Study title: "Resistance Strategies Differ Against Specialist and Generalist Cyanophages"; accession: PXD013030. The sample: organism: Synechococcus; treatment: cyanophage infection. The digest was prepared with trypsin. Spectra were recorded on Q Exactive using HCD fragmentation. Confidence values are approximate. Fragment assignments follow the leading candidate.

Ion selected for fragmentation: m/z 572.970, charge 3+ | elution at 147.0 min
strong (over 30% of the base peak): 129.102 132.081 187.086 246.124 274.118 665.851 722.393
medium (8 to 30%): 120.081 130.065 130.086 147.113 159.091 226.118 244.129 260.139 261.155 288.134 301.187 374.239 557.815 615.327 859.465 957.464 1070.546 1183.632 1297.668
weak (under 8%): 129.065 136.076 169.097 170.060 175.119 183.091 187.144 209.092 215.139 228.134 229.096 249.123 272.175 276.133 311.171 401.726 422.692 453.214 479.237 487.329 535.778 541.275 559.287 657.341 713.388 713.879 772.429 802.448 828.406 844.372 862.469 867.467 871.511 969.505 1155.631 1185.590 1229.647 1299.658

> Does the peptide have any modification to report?
No, none.

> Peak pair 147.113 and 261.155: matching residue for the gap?
A difference of 114.042 is observed; it matches asparagine (N), residue mass 114.043.

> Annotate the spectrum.
y1-18 at 129.10, y1-17 at 130.09, y1 at 147.11, Imm-W at 159.09, internal IT-28 at 187.14, internal IT at 215.14, internal LN at 228.13, y2-17 at 244.13, a2 at 246.12, y2 at 261.16, b2 at 274.12, y3 at 374.24, y9^2 at 557.82, y10^2 at 615.33, y11-17^2 at 657.34, y11^2 at 665.85, y12-18^2 at 713.39, y12-17^2 at 713.88, y12^2 at 722.39, y10 at 1229.65

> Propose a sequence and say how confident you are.
SWITDNERVEILNK, firm

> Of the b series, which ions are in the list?
b2.

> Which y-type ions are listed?
y1, y2, y3, y9, y10, y11 and y12.